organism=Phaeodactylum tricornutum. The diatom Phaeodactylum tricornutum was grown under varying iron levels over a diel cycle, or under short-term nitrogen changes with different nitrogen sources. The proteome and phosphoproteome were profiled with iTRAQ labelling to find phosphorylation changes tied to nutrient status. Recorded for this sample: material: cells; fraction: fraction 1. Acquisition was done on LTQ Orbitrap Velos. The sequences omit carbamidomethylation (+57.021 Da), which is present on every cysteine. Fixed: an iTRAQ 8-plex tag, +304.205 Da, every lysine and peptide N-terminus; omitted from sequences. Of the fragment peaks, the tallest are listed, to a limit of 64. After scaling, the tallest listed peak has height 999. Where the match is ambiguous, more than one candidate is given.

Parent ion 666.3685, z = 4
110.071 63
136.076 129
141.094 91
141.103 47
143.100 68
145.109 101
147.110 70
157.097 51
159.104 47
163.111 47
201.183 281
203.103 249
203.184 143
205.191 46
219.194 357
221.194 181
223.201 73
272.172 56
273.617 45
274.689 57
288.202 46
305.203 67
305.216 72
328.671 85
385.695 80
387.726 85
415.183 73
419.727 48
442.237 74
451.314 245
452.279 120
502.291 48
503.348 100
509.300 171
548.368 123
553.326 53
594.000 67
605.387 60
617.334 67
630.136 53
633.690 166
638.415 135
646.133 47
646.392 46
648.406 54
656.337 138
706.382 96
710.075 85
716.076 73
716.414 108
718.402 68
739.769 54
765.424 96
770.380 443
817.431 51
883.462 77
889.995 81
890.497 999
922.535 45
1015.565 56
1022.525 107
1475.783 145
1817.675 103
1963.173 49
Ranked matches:
1. FGM[+15.9949]NIPEKVGAECGPK, probability 99%
Chemical formula: C96[13C]21H192N29[15N]3O33S2 | Share of listed intensity explained: 40% | Measured neutral mass: 2661.445 Da | Order taken from the database: P6-V9, G10-E12
Peaks accounted for:
- 890.50: y11 2+
- 770.38: b4
- 451.31: y1
- 509.30: b2
- 656.34: b3
- 548.37: y2
- 452.28: b1
- 1022.53: y7
- 765.42: y4
- 706.38: b4-CH4SO
- 883.46: b5
- 305.22: intact tag
- 594.00: y11 3+
- 605.39: y3
- 274.69: y2 2+